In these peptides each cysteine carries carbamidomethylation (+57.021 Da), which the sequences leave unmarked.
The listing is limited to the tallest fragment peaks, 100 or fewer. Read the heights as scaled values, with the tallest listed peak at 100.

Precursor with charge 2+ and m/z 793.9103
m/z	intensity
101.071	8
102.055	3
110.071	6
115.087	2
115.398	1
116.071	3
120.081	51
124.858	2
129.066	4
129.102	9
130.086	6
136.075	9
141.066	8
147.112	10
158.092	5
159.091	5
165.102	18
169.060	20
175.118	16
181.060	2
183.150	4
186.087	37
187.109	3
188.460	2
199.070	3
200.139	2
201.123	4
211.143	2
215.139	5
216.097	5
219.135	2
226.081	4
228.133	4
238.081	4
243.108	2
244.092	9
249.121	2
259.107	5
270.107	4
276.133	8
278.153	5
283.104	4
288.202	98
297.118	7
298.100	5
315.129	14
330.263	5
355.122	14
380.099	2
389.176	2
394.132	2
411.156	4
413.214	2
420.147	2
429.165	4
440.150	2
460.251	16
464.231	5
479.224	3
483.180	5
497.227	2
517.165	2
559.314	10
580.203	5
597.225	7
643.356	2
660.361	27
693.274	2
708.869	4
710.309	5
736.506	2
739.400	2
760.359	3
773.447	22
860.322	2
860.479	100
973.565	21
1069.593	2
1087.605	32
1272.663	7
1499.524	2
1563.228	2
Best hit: ANEGQNISLSIGDLR
Estimated probability: 99%
Runners-up: none
Modifications: none
Matched intensity: 65%
Bond coverage: 10 of 14
Fragment ions:
m/z 175.118: y1
m/z 288.202: y2
m/z 460.251: y4
m/z 660.361: y6
m/z 773.447: y7
m/z 860.479: y8
m/z 973.565: y9
m/z 1087.605: y10
m/z 186.087: b2
m/z 315.129: b3
m/z 1069.593: y10-H2O
m/z 169.060: b2-NH3
m/z 297.118: b3-H2O
m/z 298.100: b3-NH3
m/z 355.122: b4-NH3
m/z 483.180: b5-NH3
m/z 597.225: b6-NH3
m/z 710.309: b7-NH3
m/z 158.092: a2
m/z 200.139: internal-NI-CO
m/z 201.123: internal-IS
m/z 216.097: internal-NE-CO
m/z 226.081: internal-NE-H2O
m/z 228.133: internal-NI
m/z 243.108: internal-QN
m/z 244.092: internal-NE
m/z 413.214: internal-GQNI
m/z 101.071: immonium Q
m/z 102.055: immonium E

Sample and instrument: The digest was prepared with trypsin. Data acquired on Q Exactive. Fragments with a clear isotope pattern were recalculated as singly charged ions.